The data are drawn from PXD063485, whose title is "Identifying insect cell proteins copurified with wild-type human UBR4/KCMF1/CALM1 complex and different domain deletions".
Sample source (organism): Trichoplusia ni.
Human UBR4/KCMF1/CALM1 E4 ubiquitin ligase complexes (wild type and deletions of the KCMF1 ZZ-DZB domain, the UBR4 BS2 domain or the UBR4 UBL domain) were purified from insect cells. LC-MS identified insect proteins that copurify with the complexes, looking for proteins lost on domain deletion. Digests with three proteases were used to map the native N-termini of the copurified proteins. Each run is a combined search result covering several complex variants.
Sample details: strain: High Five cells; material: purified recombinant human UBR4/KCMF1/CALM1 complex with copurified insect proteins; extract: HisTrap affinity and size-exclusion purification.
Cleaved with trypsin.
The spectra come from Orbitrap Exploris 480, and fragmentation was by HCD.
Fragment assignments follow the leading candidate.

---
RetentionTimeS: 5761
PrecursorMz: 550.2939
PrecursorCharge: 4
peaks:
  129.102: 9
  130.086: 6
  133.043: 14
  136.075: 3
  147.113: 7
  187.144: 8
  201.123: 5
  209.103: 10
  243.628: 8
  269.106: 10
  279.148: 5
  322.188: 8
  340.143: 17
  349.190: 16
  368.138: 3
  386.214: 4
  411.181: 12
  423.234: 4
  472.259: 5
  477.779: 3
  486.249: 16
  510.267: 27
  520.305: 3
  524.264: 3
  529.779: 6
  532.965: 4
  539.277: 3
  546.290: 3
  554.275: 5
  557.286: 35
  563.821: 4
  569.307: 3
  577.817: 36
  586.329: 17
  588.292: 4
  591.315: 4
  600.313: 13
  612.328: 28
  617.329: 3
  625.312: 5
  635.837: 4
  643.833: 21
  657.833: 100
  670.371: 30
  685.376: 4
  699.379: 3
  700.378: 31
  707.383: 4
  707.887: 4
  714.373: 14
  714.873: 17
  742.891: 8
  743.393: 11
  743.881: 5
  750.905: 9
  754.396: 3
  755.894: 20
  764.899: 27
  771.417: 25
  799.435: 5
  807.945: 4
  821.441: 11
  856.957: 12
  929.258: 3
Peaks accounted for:
  147.113 y_1 +K
  349.190 y_3 +MA
  486.249 y_4 +H
  243.628 y_4++
  557.286 y_5 +A
  279.148 y_5++
  670.371 y_6 +I
  771.417 y_7 +T
  386.214 y_7++
  600.313 b_5
  699.379 b_6 +V
  477.779 b_8++ +VR
  577.817 b_10++ +EA
  657.833 b_11++ +C(cam)
  714.373 b_12++ +I
  764.899 b_13++ +T
  510.267 b_13+++
  821.441 b_14++ +I
  856.957 b_15++ +A
  617.329 b_16+++ +H
  129.102 y_1-H2O
  130.086 y_1-NH3
  754.396 y_7-NH3
  569.307 b_10-NH3++
  755.894 b_13-H2O++
  201.123 a_2
  209.103 AH internal
  269.106 HM internal
  322.188 IAH internal
  340.143 AHM internal
  411.181 AHMA internal
  423.234 TIAH internal
  133.043 imm. C(cam)
  714.873 b_12++ iso1
Proposed sequence: DLRSQVVREAC(cam)ITIAHMAK, probability 0.99
Formula: C92H160N30O28S2
Precursor mass error: +0.2 ppm
Protein: CLIP-associating protein isoform X1 (LOC113500354, A0A7E5W8E6)
Position in protein: 407-425
Protein's organism: Trichoplusia ni
Residues whose order the peaks leave open: D1-Q5, V7-R8, E9-A10, M17-A18